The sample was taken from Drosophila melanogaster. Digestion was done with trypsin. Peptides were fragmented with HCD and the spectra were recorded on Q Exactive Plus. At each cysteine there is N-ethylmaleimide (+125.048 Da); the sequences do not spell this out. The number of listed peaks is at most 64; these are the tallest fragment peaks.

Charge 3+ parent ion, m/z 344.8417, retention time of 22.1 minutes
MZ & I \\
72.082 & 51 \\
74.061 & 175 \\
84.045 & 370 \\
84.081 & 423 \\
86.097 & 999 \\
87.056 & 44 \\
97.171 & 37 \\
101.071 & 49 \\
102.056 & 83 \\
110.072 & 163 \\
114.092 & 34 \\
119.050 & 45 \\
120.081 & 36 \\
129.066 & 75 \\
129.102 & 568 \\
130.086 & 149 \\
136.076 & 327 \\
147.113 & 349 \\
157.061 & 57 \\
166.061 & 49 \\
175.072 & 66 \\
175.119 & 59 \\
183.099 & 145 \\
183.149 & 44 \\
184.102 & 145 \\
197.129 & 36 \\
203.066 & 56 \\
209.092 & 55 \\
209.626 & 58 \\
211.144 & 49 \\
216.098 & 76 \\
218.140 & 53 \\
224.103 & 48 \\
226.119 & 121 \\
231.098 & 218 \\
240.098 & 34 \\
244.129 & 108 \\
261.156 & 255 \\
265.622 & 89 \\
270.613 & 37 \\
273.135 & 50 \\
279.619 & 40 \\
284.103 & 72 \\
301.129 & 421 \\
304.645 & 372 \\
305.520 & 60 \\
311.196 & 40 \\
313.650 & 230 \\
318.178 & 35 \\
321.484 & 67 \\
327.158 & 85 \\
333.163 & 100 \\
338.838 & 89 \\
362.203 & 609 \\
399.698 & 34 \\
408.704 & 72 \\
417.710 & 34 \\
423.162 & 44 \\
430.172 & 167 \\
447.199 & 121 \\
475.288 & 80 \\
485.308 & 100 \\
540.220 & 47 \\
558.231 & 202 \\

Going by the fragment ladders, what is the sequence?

The neutral mass of the precursor (m/z 344.8417, 3+) is 1031.503 Da.

y-ion series, C-terminus onward, starting at 19.018 (water plus a proton):
y1 147.113: +128.095 = K
y2 261.156: +114.043 = N
y3 362.203: +101.047 = T
y4 475.288: +113.085 = L/I
Step from the last y ion to MH+: 557.22 = an unresolved gap

b ladder (N-terminus first), start = proton (1.007):
b2 301.129: +300.122 = a gap consistent with H + Y, or N + W
b3 430.172: +129.043 = E
b4 558.231: +128.059 = Q

These singly charged ions give only part of the sequence: [300.122]EQLTNK. Each L may be isoleucine.

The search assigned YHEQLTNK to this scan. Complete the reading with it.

YH accounts for the 300.122 gap (calc. 300.122).
Total: 1031.504 Da calculated, 1031.503 Da from the precursor.

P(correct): 99%
Assigned peaks:
74.061  y1²⁺
84.045  immonium E-H2O
84.081  immonium K-NH3
86.097  immonium L/I
87.056  immonium N
101.071  immonium Q
102.056  immonium E
110.072  immonium H
129.102  y1-H2O
130.086  y1-NH3
136.076  immonium Y
147.113  y1
216.098  int(TN)
244.129  y2-NH3
261.156  y2
270.613  b4-H2O²⁺
273.135  a2
279.619  b4²⁺
301.129  b2
327.158  b5-H2O²⁺
338.838  p-H2O³⁺
362.203  y3
430.172  b3
475.288  y4
540.220  b4-H2O
558.231  b4